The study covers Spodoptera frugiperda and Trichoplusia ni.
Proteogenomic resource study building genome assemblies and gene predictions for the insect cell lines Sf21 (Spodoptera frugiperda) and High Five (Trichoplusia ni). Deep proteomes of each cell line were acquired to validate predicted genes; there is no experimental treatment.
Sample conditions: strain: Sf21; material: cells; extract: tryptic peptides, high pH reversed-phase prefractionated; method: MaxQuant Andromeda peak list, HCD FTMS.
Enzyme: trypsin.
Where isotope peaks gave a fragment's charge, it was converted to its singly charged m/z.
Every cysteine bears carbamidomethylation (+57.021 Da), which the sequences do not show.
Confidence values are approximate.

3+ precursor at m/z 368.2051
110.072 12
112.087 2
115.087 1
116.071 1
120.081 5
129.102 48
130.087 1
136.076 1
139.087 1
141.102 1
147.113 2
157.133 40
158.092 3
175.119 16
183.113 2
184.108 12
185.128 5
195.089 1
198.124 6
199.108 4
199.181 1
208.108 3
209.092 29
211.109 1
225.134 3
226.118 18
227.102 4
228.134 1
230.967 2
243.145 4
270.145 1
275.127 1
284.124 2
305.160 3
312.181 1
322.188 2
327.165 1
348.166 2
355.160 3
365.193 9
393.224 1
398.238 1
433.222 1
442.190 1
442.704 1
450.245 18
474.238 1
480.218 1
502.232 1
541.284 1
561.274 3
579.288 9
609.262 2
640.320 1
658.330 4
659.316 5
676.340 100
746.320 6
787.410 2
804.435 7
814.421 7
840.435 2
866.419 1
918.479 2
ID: ALNKPEGAFR (high, 99%)
Modifications: none
Bond coverage: 8 of 9
Neutral mass: 1101.593 Da
Annotation: 112.087 immonium R-NH3; 120.081 immonium F; 157.133 a2; 158.092 y1-NH3; 175.119 y1; 185.128 b2; 199.108 int(PE-CO); 209.092 int(PE-H2O); 227.102 int(PE); 228.134 int(LN); 243.145 int(NK); 284.124 int(PEG); 305.160 y2-NH3; 322.188 y2; 355.160 int(PEGA); 393.224 y3; 433.222 y4-NH3; 450.245 y4; 502.232 int(PEGAF); 561.274 y5-H2O; 579.288 y5; 658.330 y6-H2O; 659.316 y6-NH3; 676.340 y6; 787.410 y7-NH3; 804.435 y7; 918.479 y8